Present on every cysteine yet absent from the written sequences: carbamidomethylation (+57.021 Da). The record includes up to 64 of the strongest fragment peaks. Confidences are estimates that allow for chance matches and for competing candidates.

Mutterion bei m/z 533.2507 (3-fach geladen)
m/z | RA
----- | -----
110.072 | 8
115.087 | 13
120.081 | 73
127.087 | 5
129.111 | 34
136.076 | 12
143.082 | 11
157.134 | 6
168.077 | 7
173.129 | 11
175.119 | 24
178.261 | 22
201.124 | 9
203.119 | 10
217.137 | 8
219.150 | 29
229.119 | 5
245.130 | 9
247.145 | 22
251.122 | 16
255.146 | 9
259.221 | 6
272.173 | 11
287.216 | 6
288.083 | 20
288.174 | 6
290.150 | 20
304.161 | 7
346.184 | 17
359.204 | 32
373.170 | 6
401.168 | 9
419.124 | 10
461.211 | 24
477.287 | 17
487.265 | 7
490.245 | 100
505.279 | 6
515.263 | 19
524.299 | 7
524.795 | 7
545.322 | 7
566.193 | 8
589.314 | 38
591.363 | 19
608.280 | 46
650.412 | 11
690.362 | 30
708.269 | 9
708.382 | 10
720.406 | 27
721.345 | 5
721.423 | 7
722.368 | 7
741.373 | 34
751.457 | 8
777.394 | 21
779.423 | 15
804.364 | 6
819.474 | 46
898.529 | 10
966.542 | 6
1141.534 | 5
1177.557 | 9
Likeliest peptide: AAFMN[+0.9840]GDLSTVMSPR
Confidence: 0.95
PTMs: deamidation on N5; Calculated mass: 1596.7276 Da; Precursor error: +1.7 ppm; Share of listed intensity explained: 42%; Bonds covered: 11 of 14; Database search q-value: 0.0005; Order not shown by the fragments: N5-D7
Marked peaks: y(4) = 490.245 | imm(F) = 120.081 | y(5) = 589.314 | y(3) = 359.204 | y(6) = 690.362 | y(1) = 175.119 | y(7) = 777.394 | N[+0.9840]GD internal = 288.083 | b(3) = 290.150 | a(2) = 115.087 | b(2) = 143.082 | y(2) = 272.173 | MN[+0.9840]GD internal = 419.124 | b(7) = 708.269 | y(11) = 1177.557 | y(2)-NH3 = 255.146 | N[+0.9840]GDL internal = 401.168 | GDLS internal = 373.170

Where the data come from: The biological material was derived from Rhizobium etli CFN 42. Sample conditions: strain: CFN42; material: free-living cells; setting: free-living culture; time: 6 h growth; medium: minimal medium with ammonium chloride and succinate. Protein digestion was performed with trypsin. Spectra were recorded on LTQ using HCD fragmentation.